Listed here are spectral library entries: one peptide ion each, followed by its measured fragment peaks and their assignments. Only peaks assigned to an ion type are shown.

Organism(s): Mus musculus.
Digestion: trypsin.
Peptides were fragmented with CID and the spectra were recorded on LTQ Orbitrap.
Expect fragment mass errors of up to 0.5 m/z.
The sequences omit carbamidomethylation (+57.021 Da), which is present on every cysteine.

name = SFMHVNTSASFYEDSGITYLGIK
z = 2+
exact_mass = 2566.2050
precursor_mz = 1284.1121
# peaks
951.64 <100> [y9+]
1101.84 <83> [y20++]
1966.97 <79> [y18+ isotope]
1592.92 <78> [y14+]
1358.66 <78> [y12+]
1965.96 <77> [y18+]
1616.74 <64> [b14+]
1617.73 <60> [b14+ isotope]
1359.70 <51> [y12+ isotope]
602.39 <50> [b5+]
1750.89 <45> [y16+]
1593.91 <45> [y14+ isotope]
1505.82 <44> [y13+]
952.61 <37> [y9+ isotope]
1663.86 <37> [y15+]
1664.94 <35> [y15+ isotope]
1506.79 <35> [y13+ isotope]
1195.76 <34> [y11+]
1874.84 <33> [b17+ isotope]
694.55 <32> [y6+]
1873.82 <32> [b17+]
1853.09 <31> [y17+ isotope]
1066.67 <30> [y10+]
1852.01 <29> [y17+]
1372.72 <25> [b12+]
1067.62 <25> [y10+ isotope]
1062.55 <24> [b10+]
975.51 <24> [b9+]
1501.76 <23> [b13+]
1154.88 <22> [b21++]
1948.95 <22> [y18-NH3+]
817.50 <21> [b7+]
1502.72 <21> [b13+ isotope]
864.56 <20> [y8+]
1373.60 <19> [b12+ isotope]
1599.76 <19> [b14-NH3+]
1209.58 <18> [b11+]
1196.61 <17> [y11+ isotope]
1949.90 <17> [y18-NH3+ isotope]
958.59 <16> [b9-NH3+]
1063.57 <16> [b10+ isotope]
957.46 <16> [b9-H2O+]
Chance of being right: 0.99

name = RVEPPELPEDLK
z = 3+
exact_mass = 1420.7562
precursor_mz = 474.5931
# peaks
601.36 <100> [y5+]
411.37 <65> [b7++]
708.44 <61> [b6+]
301.27 <44> [y5++]
821.53 <22> [b7+]
357.83 <19> [y6++]
714.49 <15> [y6+]
354.83 <13> [b6++]
385.39 <12> [b3+]
602.35 <8> [y5+ isotope]
581.90 <8> [b10++]
482.40 <7> [b4+]
519.36 <7> [y9++]
260.35 <5> [y2+]
459.77 <5> [b8++]
709.47 <4> [b6+ isotope]
Chance of being right: 0.99

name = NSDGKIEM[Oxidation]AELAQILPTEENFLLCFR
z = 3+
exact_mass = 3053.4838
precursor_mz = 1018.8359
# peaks
1425.73 <100> [y11+]
759.10 <57> [b14++]
1426.72 <47> [y11+ isotope]
815.61 <40> [b15++]
713.56 <38> [y11++]
1287.42 <34> [b23++]
702.59 <24> [b13++]
1629.86 <17> [b15+]
1230.86 <16> [b22++]
1538.86 <15> [y12+]
1367.45 <15> [b24++]
806.58 <12> [b15-H2O++]
595.42 <12> [y4+]
1539.94 <11> [y12+ isotope]
969.56 <10> [y7+]
1630.93 <10> [b15+ isotope]
482.33 <8> [y3+]
708.56 <8> [y5+]
1440.93 <8> [b25++]
1174.27 <7> [b21++]
1187.59 <7> [b11-NH3+]
638.36 <7> [b12++]
602.73 <6> [b11++]
Chance of being right: 0.99

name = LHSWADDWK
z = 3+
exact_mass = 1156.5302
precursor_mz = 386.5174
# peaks
563.25 <100> [y4+]
298.30 <72> [b5++]
282.29 <51> [y4++]
355.91 <43> [b6++]
448.27 <29> [y3+]
564.28 <21> [y4+ isotope]
595.30 <20> [b5+]
413.53 <15> [b7++]
262.47 <15> [b4++]
333.22 <14> [y2+]
449.28 <10> [y3+ isotope]
130.11 <9> [y1-NH3+]
524.23 <8> [b4+]
596.33 <4> [b5+ isotope]
251.28 <4> [b2+]
634.31 <3> [y5+]
Chance of being right: 0.99